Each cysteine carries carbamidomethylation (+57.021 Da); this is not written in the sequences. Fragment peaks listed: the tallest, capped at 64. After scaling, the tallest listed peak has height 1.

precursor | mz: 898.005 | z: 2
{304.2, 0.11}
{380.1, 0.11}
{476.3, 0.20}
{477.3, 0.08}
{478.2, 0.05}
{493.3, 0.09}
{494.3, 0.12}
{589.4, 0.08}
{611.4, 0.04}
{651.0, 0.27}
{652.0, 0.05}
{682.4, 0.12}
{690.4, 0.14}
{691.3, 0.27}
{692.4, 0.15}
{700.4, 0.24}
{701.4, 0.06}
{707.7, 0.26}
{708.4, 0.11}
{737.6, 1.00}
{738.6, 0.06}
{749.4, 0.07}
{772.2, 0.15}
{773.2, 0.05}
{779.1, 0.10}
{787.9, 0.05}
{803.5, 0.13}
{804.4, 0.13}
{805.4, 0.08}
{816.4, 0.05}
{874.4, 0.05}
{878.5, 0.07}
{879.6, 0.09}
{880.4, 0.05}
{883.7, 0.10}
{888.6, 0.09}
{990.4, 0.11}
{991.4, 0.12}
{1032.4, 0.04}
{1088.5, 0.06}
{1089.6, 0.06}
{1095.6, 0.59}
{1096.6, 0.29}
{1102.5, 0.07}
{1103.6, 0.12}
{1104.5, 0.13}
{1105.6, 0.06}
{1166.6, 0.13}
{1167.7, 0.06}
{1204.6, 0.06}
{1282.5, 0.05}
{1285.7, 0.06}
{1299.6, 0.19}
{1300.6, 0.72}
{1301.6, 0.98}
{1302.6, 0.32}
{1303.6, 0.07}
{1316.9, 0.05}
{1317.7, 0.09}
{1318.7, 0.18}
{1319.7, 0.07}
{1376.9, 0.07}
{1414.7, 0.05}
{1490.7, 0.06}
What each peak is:
* 476.3 = y4
* 1095.6 = y11
* 1166.6 = y12 +A
* 1376.9 = y14 +PI
* 737.6 = y15²⁺ +P
* 787.9 = y16²⁺ +T
* 816.4 = y17²⁺ +G
* 700.4 = b7
* 883.7 = y9-H2O
* 304.2 = b3-H2O
* 611.4 = b6-H2O
* 682.4 = b7-H2O
* 1032.4 = b11-H2O
* 1089.6 = b12-H2O
* 1301.6 = b14-H2O
* 477.3 = y4 iso1
* 701.4 = b7 iso1
* 1096.6 = y11 iso1
* 1167.7 = y12 iso1
* 1302.6 = b14-H2O iso1
Possible peptides:
  YGTPPIAPPVGGLVDTIK, probability 90%
Modifications: none
Elemental formula: C84H135N19O24
Calculated monoisotopic mass: 1793.9927 Da
Taxon: Ceratopteris richardii
Neutral mass: 1793.995 Da
Order taken from the database: P5-I6, P8-V14, D15-K18

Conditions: Material from Ceratopteris richardii was analysed. Conditions of this sample: run type: fraction series; material: frond extract; extract: native extract, size exclusion chromatography. Proteolysis: trypsin. Acquisition instrument: Orbitrap Fusion. Fragments were measured at unit resolution, so match them within 0.5 m/z.